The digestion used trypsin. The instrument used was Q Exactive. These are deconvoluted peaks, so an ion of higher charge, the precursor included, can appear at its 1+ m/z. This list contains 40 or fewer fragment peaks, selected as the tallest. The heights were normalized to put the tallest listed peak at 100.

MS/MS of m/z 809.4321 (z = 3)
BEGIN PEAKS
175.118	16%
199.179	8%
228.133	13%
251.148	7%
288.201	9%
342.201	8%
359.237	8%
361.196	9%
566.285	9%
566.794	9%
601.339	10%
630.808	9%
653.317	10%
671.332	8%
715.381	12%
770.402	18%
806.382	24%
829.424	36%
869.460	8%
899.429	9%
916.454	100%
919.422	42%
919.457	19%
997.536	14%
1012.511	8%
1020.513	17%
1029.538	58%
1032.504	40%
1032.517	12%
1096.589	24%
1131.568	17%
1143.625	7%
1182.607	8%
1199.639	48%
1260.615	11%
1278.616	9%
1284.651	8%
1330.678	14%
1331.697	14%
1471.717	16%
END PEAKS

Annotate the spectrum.
175.118 (y1), 288.201 (y2), 359.237 (y3), 601.339 (y5), 715.381 (y6), 829.424 (y7), 916.454 (y8), 1029.538 (y9), 1199.639 (y11), 1330.678 (y12), 671.332 (b7), 770.402 (b8), 869.460 (b9), 997.536 (b10), 1096.589 (b11), 1284.651 (b13), 899.429 (y8-NH3), 1012.511 (y9-NH3), 1182.607 (y11-NH3), 653.317 (b7-H2O), 228.133 (internal-LN)

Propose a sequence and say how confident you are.
ATLNDGVVVQVMGLLSNNNQALR (high, 99%)